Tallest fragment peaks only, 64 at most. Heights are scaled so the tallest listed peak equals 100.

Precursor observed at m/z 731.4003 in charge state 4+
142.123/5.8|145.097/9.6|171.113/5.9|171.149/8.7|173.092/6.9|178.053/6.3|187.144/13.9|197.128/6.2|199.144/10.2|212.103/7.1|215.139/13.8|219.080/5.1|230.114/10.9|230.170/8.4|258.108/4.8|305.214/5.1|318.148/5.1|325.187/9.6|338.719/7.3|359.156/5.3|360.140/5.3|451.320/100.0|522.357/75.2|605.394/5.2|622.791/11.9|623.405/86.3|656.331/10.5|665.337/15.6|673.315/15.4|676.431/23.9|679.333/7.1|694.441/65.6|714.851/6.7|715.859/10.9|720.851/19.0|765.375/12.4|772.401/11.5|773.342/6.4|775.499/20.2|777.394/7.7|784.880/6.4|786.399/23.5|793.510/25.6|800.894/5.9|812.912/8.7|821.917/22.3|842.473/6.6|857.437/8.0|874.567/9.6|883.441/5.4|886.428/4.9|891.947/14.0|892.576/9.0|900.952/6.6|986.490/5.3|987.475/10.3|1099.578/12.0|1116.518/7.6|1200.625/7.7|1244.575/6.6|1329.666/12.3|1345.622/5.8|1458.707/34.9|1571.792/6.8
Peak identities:
- 145.10: int(AT-CO)
- 171.11: int(VA)
- 171.15: int(VV-CO)
- 173.09: int(AT)
- 187.14: a2
- 197.13: b2-H2O
- 199.14: int(VV)
- 212.10: int(TQ-H2O)
- 215.14: b2
- 219.08: int(SM)
- 230.11: int(TQ)
- 258.11: int(QE)
- 305.21: tag ion
- 318.15: int(SMV)
- 325.19: b3-H2O
- 338.72: y4-H2O++
- 359.16: int(TQE)
- 360.14: int(ETE)
- 451.32: y1
- 522.36: y2
- 605.39: y3-H2O
- 623.41: y3
- 656.33: b11-H2O++
- 665.34: b11++
- 676.43: y4-H2O
- 694.44: y4
- 720.85: b12-H2O++
- 775.50: y5-H2O
- 777.39: b13-H2O++
- 786.40: b13++
- 793.51: y5
- 812.91: b14-H2O++
- 821.92: b14++
- 842.47: b7
- 857.44: b15++
- 874.57: y6-H2O
- 891.95: b16-H2O++
- 892.58: y6
- 900.95: b16++
- 1099.58: b9
- 1200.63: b10
- 1329.67: b11
- 1458.71: b12
- 1571.79: b13
Peptide call: ITQETIRQETEEIAASMVVVATAK(tmtpro) (99%)
Mods: a TMTpro tag on K24; Molecular formula: C119[13C]7H217N31[15N]2O43S; Cleavages seen: 16 of 23; Taxon: Mus musculus; Residues the ladder does not order: I1-T2, Q3-R7, Q8-E9, M17-V18

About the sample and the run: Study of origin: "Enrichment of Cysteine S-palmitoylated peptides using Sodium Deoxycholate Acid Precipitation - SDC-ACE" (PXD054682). The study's record names Acyrthosiphon pisum and Mus musculus. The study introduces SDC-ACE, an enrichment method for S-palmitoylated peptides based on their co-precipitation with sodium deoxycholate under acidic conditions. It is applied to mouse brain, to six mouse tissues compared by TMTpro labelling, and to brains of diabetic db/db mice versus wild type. Sample details: material: tissue membrane protein fraction (pooled TMT mix of six tissues); tmt channels: kidney, heart, brain, liver, brown adipose tissue, white adipose tissue (2 replicates each), tissue mixture; extract: SDC-ACE enriched de-palmitoylated peptides; method: TMTpro labelling, high pH RP fractionation, Orbitrap Exploris 480, HCD; fraction: high pH fraction 05. The digesting enzyme was trypsin. Peptides were fragmented with HCD.